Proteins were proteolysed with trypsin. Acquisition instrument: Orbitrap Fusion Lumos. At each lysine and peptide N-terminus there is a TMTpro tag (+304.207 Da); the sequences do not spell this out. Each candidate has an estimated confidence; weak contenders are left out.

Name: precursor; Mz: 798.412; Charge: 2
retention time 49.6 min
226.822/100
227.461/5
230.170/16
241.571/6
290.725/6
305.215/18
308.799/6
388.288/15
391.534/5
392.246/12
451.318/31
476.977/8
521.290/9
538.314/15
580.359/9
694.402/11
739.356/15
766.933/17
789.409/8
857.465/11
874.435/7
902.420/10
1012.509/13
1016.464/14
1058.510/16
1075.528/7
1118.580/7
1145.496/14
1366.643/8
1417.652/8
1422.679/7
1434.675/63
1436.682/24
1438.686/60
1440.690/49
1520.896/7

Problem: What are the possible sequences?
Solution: SEW(diox)YNEK
Posterior probability: 0.90

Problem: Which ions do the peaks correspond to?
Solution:
intact tag	305.215
b1	392.246
y1	451.318
b2	521.290
y2	580.359
y3	694.402
b3	739.356
precursor-H2O++	789.409
y4	857.465
b4	902.420
b5	1016.464
y5-NH3	1058.510
y5	1075.528
b6	1145.496

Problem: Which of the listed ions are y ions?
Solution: y1, y2, y3, y4 and y5.

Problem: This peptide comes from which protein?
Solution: Small ribosomal subunit protein uS3 (rpsC, Q6MJ20), residues 165 to 171.

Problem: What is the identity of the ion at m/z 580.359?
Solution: Assignment for m/z 580.359: y2, i.e. the last 2 residues (EK), charge 1+.

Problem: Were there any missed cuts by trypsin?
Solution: Missed cleavages: none.